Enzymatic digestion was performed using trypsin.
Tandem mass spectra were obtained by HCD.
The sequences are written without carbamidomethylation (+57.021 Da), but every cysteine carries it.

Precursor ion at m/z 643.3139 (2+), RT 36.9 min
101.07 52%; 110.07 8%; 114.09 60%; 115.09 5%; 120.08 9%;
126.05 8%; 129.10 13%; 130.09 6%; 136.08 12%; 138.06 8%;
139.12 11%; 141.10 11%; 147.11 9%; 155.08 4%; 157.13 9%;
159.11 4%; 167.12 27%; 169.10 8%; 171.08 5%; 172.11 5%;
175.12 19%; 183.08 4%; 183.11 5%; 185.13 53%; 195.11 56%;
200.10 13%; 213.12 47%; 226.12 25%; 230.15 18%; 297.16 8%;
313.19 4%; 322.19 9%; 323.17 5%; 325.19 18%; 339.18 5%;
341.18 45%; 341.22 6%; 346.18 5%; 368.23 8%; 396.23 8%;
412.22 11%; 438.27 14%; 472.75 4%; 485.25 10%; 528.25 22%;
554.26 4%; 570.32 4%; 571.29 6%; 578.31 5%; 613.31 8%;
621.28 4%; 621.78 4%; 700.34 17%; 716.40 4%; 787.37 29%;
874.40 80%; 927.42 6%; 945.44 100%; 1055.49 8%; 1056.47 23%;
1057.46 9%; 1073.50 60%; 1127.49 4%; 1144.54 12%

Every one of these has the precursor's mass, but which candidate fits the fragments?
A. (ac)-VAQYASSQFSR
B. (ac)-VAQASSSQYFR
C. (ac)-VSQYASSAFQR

(ac)-VAQASSSQYFR, choice B. Matches (b and y ions) = 6 for A, 13 for B and 2 for C.

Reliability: secure, 99%
Peak annotations: y1 +R = 175.12, y2 +F = 322.19, y3 +Y = 485.25, y4 +Q = 613.31, y5 +S = 700.34, y6 +S = 787.37, y7 +S = 874.40, y8 +A = 945.44, y9 +Q = 1073.50, y10 +A = 1144.54, b2 +(ac)-VA = 213.12, b3 +Q = 341.18, b4 +A = 412.22, y8-H2O = 927.42, y9-H2O = 1055.49, y9-NH3 = 1056.47, y9-H2O^2 = 528.25, b2-H2O = 195.11, b3-H2O = 323.17, a1 = 114.09, a2 = 185.13, a3 = 313.19, int(AQ-CO) = 172.11, int(AQ) = 200.10, immonium Q = 101.07, immonium F = 120.08, immonium Y = 136.08